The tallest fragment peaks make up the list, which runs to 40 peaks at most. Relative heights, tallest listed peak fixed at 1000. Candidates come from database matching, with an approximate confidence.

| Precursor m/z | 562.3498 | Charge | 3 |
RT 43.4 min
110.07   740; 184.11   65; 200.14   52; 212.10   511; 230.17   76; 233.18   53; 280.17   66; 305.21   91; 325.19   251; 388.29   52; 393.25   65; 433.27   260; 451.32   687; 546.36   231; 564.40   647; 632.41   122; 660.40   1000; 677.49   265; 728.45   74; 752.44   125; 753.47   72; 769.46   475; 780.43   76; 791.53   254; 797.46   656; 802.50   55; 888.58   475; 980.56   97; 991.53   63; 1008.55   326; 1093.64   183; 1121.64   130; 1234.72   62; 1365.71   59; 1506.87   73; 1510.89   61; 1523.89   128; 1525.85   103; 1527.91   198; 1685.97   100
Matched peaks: y1 +K[TMTpro] at 451.32, y2 +I at 564.40, y3 +I at 677.49, y4 +N at 791.53, y5 +P at 888.58, b1 +[TMTpro]-Q at 433.27, b2 +L at 546.36, b3 +N at 660.40, b4 +H at 797.46, b6 +PN at 1008.55, b7 +I at 1121.64, b8 +I at 1234.72, b4-NH3 at 780.43, b6-NH3 at 991.53, a3 at 632.41, a4 at 769.46, a6 at 980.56, a7 at 1093.64, int PN-CO at 184.11, int PN at 212.10, int PNI at 325.19, H immonium at 110.07, whole tag at 305.21
Matches: {"[TMTpro]-QLNHPNIIK[TMTpro]": "99%"}
Elemental formula: C64[13C]14H131N17[15N]4O19
Theoretical neutral mass: 1684.0281 Da
Precursor error: -0.3 ppm
Neutral mass: 1684.028 Da

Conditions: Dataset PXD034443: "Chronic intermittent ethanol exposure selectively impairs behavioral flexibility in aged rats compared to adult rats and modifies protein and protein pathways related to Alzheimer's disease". The sample is from Rattus norvegicus. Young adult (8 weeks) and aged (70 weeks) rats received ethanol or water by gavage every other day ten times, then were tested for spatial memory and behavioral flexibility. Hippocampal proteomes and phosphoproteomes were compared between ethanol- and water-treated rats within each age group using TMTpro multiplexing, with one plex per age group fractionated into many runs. Experimental condition: material: hippocampus; time: aged (70 weeks old at start); tmt mix: ethanol gavage and water gavage rats; fraction: 11. Protein cleavage by trypsin. The spectra were recorded on Q Exactive HF.